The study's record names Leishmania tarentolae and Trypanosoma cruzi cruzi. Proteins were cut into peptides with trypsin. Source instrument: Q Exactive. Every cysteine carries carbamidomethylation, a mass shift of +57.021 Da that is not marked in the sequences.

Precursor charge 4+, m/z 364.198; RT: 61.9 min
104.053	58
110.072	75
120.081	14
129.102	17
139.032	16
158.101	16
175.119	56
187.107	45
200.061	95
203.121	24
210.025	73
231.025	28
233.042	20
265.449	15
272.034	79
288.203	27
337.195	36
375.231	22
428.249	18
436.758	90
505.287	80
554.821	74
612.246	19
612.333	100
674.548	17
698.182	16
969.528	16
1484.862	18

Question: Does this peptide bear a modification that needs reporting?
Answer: No reportable modification.

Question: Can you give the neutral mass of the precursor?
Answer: Computed: 1452.763 Da. Method: (m/z − 1.00728) × 4.

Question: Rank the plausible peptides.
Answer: MVDVHNRNISLR
How sure: 99%
Not ruled out: nothing close

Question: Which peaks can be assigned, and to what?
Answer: 175.119 [y1], 288.203 [y2], 375.231 [y3], 436.758 [y7^2], 505.287 [y8^2], 337.195 [y8^3], 554.821 [y9^2], 612.333 [y10^2], 203.121 [a2], 428.249 [int. NISL], 104.053 [Imm-M], 110.072 [Imm-H]